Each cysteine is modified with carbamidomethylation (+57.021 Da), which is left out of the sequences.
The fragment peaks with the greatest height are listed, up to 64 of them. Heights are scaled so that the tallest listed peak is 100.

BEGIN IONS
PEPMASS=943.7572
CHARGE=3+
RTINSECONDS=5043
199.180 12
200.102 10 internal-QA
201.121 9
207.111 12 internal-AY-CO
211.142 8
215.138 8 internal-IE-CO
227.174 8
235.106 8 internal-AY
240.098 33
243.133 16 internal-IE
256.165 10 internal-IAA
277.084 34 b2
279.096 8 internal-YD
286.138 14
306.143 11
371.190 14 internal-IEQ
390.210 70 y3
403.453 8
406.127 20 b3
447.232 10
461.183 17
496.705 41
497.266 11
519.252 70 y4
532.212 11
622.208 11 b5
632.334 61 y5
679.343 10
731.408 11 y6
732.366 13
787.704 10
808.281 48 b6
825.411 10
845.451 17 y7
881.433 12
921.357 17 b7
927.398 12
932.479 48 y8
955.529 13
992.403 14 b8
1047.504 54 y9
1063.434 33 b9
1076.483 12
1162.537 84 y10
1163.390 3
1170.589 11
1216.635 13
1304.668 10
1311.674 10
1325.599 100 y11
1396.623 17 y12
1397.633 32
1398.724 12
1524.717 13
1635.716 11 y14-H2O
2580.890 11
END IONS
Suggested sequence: M[Oxidation]EESEWIAAIEQAYDDSNVIESQR
Posterior probability: 0.99
PTMs: oxidation on M1
Intensity explained: 67%
Backbone bonds with an ion: 17 of 23
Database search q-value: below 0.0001
Taxon: Phaeodactylum tricornutum

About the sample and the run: The sample material stems from Phaeodactylum tricornutum. The sample: material: cells. Cleaved with trypsin. What were the spectra measured on? Q Exactive Plus.